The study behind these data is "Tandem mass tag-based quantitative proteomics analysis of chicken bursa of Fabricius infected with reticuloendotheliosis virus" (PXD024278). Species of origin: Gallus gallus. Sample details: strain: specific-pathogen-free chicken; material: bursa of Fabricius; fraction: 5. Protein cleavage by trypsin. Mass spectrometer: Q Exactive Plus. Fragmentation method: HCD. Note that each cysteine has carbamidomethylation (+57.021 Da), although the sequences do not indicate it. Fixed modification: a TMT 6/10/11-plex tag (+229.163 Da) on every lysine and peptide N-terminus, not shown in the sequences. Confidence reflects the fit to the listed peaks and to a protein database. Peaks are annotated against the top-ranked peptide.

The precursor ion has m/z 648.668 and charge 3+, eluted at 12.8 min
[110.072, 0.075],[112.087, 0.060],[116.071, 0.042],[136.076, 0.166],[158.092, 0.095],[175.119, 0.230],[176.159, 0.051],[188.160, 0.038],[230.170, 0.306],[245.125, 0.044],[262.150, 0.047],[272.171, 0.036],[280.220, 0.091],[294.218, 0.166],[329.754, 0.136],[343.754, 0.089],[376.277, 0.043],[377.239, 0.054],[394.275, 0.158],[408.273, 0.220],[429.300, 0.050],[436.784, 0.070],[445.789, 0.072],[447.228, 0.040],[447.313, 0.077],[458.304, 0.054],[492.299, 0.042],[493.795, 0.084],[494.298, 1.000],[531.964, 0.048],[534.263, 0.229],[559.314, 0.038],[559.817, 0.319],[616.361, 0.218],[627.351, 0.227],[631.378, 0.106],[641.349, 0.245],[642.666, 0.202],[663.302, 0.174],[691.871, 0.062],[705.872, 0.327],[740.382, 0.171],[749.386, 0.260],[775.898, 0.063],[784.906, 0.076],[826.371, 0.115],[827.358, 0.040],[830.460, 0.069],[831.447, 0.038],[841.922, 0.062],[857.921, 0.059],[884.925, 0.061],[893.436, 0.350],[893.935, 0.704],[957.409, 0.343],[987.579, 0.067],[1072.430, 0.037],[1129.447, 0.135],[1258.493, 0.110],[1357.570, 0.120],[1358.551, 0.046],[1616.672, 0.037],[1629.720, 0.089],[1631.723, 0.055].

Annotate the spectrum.
112.087 -> imm(R-17) | 136.076 -> imm(Y) | 158.092 -> y1-17 | 175.119 -> y1 | 230.170 -> cleaved tag | 245.125 -> y2-17 | 262.150 -> y2 | 294.218 -> b1^2 | 343.754 -> b2^2 | 408.273 -> b3^2 | 436.784 -> b4^2 | 447.228 -> y4 | 494.298 -> b5^2 | 534.263 -> y5 | 559.817 -> b6^2 | 641.349 -> b7^2 | 642.666 -> parent-18^3 | 663.302 -> y6 | 705.872 -> b8^2 | 740.382 -> b9-18^2 | 749.386 -> b9^2 | 775.898 -> b10-18^2 | 784.906 -> b10^2 | 826.371 -> y7 | 841.922 -> b11^2 | 957.409 -> y8 | 987.579 -> b5 | 1072.430 -> y9 | 1129.447 -> y10 | 1258.493 -> y11 | 1357.570 -> y12

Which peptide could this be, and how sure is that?
KVEGDMYESANSR
Certainty: 0.99
Close rivals: none close

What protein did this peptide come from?
histone acetyltransferase (CREBBP, A0A8V0YW69), residues 637 to 649 (not unique: other genes encoding it, 1).

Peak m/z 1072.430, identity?
Identity of m/z 1072.430: y9 - the last 9 residues (DMYESANSR), charge 1+.